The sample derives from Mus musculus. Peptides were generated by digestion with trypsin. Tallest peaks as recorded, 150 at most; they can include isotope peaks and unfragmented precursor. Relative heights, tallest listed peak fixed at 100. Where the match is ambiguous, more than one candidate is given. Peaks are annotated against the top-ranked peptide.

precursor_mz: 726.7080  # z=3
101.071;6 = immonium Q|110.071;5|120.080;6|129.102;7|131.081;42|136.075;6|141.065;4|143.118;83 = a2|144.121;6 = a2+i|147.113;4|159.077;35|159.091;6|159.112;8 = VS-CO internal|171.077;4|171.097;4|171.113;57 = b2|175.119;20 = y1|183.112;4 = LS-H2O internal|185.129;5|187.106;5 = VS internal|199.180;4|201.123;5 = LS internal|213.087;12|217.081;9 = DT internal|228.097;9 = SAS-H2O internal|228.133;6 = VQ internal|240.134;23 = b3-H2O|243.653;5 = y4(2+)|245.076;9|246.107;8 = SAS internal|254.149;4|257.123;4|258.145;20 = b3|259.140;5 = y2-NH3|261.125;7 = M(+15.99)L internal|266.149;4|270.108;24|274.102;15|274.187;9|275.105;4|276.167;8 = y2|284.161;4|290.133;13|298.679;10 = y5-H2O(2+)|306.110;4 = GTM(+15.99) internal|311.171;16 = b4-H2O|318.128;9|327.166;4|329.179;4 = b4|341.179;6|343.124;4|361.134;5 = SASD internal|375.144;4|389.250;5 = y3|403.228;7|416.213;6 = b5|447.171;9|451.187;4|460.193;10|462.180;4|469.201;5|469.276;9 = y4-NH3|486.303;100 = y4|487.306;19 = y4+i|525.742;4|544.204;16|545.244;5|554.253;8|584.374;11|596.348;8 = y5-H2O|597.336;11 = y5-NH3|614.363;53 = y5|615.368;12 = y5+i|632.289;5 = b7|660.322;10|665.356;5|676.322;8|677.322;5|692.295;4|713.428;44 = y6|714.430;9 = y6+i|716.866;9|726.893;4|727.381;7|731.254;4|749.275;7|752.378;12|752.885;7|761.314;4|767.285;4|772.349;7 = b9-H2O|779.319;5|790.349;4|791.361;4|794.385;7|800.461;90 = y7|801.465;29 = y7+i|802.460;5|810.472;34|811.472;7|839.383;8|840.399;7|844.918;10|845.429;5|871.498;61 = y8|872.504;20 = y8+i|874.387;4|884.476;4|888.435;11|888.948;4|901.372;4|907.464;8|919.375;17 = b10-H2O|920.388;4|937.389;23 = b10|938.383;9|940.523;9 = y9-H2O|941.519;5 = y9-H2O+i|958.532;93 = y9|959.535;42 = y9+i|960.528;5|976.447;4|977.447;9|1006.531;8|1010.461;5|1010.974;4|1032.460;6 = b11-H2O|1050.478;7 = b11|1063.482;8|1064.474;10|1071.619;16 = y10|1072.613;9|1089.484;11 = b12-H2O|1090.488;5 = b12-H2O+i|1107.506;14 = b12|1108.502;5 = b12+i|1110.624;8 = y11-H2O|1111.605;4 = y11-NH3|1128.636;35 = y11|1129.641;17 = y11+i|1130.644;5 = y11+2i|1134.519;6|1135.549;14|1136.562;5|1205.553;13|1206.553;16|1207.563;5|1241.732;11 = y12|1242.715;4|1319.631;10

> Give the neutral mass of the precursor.
Using (m/z − 1.00728) × 3, the mass is 2177.102 Da.

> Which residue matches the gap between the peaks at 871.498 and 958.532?
With a residue mass of 87.032, serine (S) matches the gap of 87.034.

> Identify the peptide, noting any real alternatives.
1. AVSASDTGTM(+15.99)LGLSASVQPLTR	0.99
Probable co-eluting peptide: SADESGQALLAASHYASDEVR [z=3] - b2 159.077, b3 274.102, y2 274.187, y3 403.228, y6 676.322, y8 976.447, y9 1063.482, y10 1134.519, y11 1205.553